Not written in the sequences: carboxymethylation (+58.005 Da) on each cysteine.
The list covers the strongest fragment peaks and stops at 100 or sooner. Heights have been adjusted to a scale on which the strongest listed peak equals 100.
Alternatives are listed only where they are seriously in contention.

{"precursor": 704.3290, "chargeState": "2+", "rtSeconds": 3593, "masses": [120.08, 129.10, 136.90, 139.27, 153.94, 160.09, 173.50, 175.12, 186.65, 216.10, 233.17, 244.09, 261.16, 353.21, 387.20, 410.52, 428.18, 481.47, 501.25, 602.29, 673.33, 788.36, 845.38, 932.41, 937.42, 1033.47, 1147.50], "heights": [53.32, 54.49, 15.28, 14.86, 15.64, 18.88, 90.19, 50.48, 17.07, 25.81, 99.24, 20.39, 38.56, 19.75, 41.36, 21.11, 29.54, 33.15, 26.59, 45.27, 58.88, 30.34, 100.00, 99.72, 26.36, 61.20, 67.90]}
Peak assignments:
y1 175.12
y3 387.20
y4 501.25
y5 602.29
y6 673.33
y7 788.36
y8 845.38
y9 932.41
y10 1033.47
y11 1147.50
b2 261.16
a2 233.17
int. TNPD 428.18
F immonium 120.08
First choice: LFNTSGDATNPDR
Confidence in the match: 99%
Elemental formula: C58H90N18O23; Calculated mass: 1406.6426 Da; Intensity explained: 68%; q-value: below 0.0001

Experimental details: The sample derives from Homo sapiens. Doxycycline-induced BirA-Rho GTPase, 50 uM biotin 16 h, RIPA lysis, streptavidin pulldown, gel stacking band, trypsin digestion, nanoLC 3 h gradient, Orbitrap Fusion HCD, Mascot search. The protease here was trypsin. These spectra were measured on Orbitrap Fusion.